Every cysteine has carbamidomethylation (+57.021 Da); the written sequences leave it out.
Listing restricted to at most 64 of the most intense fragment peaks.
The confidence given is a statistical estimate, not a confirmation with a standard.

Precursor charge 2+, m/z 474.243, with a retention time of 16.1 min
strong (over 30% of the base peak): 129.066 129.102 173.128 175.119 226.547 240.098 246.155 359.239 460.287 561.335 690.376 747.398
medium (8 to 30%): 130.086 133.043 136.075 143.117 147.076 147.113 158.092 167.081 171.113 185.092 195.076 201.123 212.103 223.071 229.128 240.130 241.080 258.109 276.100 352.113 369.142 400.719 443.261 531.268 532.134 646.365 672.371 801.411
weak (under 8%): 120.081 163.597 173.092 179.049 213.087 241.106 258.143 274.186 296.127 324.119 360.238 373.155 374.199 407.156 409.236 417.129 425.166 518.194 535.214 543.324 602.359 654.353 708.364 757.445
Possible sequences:
* EQETTIAR	almost certain, 99%
Modified residues: none | Formula: C38H66N12O16 | Calculated monoisotopic mass: 946.4720 Da | Cleavages seen: 6 of 7 | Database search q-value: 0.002 | Measured neutral mass: 946.471 Da
What each peak is: y1 at 175.119 | y2 at 246.155 | y3 at 359.239 | y4 at 460.287 | y5 at 561.335 | y6 at 690.376 | b2 at 258.109 | y1-NH3 at 158.092 | y2-NH3 at 229.128 | y4-NH3 at 443.261 | y5-H2O at 543.324 | y6-H2O at 672.371 | y7-NH3 at 801.411 | y7-H2O 2+ at 400.719 | b2-H2O at 240.098 | b2-NH3 at 241.080 | b3-H2O at 369.142

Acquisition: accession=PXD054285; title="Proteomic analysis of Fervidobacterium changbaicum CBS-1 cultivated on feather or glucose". Biological source: Fervidobacterium changbaicum. Sample conditions: strain: CBS-1; genome: CP026721. The digesting enzyme was trypsin. Instrument for these spectra: Orbitrap Exploris 480.